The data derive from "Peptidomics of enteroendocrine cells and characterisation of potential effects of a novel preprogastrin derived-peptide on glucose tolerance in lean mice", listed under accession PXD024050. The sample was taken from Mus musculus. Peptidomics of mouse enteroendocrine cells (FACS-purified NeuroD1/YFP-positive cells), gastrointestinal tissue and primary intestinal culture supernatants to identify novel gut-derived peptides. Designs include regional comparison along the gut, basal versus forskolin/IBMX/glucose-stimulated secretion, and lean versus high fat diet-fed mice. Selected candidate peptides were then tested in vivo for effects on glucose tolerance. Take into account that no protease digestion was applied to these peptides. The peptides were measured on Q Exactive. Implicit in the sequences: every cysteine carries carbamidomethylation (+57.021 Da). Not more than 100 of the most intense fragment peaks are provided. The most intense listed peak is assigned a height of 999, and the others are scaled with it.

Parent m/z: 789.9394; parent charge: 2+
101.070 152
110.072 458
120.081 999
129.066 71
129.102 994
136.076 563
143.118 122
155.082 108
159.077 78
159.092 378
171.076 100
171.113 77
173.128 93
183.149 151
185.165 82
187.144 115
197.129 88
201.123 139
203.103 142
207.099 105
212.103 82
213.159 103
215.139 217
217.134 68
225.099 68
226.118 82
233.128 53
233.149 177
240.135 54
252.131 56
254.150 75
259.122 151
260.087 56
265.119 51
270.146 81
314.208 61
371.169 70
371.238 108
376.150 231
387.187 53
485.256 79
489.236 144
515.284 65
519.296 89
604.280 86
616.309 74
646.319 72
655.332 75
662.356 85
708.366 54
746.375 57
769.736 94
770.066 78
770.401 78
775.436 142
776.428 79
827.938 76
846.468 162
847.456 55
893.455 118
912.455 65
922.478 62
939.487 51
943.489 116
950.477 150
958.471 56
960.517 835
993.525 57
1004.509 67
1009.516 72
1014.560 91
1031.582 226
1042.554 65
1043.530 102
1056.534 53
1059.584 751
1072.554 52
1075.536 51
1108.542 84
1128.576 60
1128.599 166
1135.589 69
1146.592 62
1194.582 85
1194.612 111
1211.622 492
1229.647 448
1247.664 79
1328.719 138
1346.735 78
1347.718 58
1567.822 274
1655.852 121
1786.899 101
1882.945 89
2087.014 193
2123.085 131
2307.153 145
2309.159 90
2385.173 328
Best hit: ASLDKFLANVSTVLT
Match confidence: 99%
Close rivals: none found
PTMs: none
Chemical formula: C71H119N17O23
Explained intensity: 32%
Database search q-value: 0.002
Order not shown by the fragments: A1-S2, L3-D4, S11-T12, L14-T15
Labelled peaks:
120.08  F immonium
159.08  b2
215.14  y2-H2O
233.15  y2
254.15  b3-H2O
314.21  y3-H2O
387.19  b4
515.28  b5
662.36  b6
775.44  b7
846.47  b8
943.49  b9-NH3
960.52  b9
1042.55  b10-NH3
1059.58  b10
1128.60  b11-H2O
1229.65  b12-H2O
1247.66  b12
1328.72  b13-H2O
1346.74  b13